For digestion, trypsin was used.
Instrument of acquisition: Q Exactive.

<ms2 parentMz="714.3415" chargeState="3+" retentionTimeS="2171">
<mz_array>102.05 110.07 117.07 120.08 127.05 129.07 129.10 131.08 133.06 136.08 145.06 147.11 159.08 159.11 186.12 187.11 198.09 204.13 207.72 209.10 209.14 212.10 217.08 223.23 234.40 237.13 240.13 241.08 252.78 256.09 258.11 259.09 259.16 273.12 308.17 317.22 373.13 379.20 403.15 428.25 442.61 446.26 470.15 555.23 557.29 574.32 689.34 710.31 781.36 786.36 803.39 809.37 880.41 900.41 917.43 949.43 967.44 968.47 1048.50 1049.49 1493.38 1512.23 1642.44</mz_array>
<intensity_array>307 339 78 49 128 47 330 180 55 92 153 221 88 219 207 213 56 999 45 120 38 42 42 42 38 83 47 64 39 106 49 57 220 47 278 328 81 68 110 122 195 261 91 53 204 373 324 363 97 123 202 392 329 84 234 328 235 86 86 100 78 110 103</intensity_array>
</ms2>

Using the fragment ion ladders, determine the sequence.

The precursor at m/z 714.3415, charge 3+, has a neutral mass of 2140.003 Da.

y ladder, starting at 19.018 for water plus a proton, read from the C-terminus:
y1 147.11: +128.09 = K
y2 204.13: +57.02 = G
y3 317.22: +113.09 = L/I
y4 446.26: +129.04 = E
y5 574.32: +128.06 = Q
y6 689.34: +115.02 = D
y7 803.39: +114.05 = N
y8 917.43: +114.04 = N
End of the y ladder to MH+: 1223.58 = a stretch that the mass alone does not identify

Starting from a proton (1.007), the b series reads from the N-terminus:
b2 145.06: +144.05 = tentatively G + S, order unknown
b4 403.15: +258.09 = a gap consistent with E + E
b? 710.31: +307.16 = a stretch that the mass alone does not identify
b? 809.37: +99.06 = V
b? 880.41: +71.04 = A
b? 967.44: +87.03 = S

Between the cleavages of b 967.44 and y 917.43, by the precursor mass: 257.15 = tentatively E + K, or R + T, order unknown

These singly charged ions give only part of the sequence: [144.05 Da][258.09 Da][307.16 Da]VAS[257.15 Da]NNDQELGK. L stands for leucine or isoleucine, which have the same mass.

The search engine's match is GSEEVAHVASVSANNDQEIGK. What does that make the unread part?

- GS: calculated 144.053, observed 144.05
- EE: calculated 258.085, observed 258.09
- VAH: calculated 307.164, observed 307.16
- VSA: calculated 257.138, observed 257.15
Total: 2140.003 Da calculated, 2140.003 Da from the precursor.

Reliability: high
Labelled peaks:
102.05 → imm E
110.07 → imm H
117.07 → a2
127.05 → b2-H2O
129.10 → y1-H2O
131.08 → int AS-CO
145.06 → b2
147.11 → y1
159.08 → int AS
159.11 → y3²⁺
186.12 → y2-H2O
187.11 → y2-NH3
204.13 → y2
209.10 → int AH
209.14 → int HV-CO
217.08 → int SE
237.13 → int HV
241.08 → int EE-H2O
256.09 → b3-H2O
258.11 → int QE
259.09 → int EE
273.12 → int SAN
308.17 → int VAH
317.22 → y3
373.13 → int DQE
403.15 → b4
428.25 → y4-H2O
446.26 → y4
557.29 → y5-NH3
574.32 → y5
689.34 → y6
710.31 → b7
786.36 → y7-NH3
803.39 → y7
809.37 → b8
880.41 → b9
900.41 → y8-NH3
917.43 → y8
949.43 → b10-H2O
967.44 → b10
1048.50 → b11-H2O